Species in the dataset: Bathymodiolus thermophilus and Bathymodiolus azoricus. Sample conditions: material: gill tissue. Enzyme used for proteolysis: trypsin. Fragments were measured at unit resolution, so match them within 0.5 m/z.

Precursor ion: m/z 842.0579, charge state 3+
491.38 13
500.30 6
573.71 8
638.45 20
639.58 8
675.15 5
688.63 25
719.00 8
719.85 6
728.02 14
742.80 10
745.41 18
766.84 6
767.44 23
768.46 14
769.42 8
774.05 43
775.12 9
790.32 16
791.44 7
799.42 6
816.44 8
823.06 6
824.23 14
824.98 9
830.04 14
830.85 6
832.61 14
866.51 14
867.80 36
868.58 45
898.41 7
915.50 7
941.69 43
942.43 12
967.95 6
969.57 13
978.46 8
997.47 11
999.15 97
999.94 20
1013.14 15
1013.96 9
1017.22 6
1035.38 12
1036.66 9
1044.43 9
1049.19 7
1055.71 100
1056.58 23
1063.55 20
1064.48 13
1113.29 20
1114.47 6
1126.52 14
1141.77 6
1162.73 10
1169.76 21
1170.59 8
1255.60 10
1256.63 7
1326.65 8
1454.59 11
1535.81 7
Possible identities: {"GEDIIDFGMGNPDQPTPDHIVEK": "strong, 90%"}
Mass error: -2.7 ppm
Explained intensity: 43%
Backbone bonds with an ion: 7 of 22
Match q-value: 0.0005
Peak annotations: 1055.71 [y(19)^2]; 999.15 [y(18)^2]; 774.05 [y(14)^2]; 941.69 [y(17)^2]; 867.80 [y(16)^2]; 688.63 [y(12)^2]; 1169.76 [y(21)^2]; 745.41 [y(13)^2 or b(14)^2]; 790.32 [b(7)]; 1035.38 [b(10) or y(9)]; 978.46 [b(9)]; 791.44 [b(7) 13C]; 500.30 [a(5)]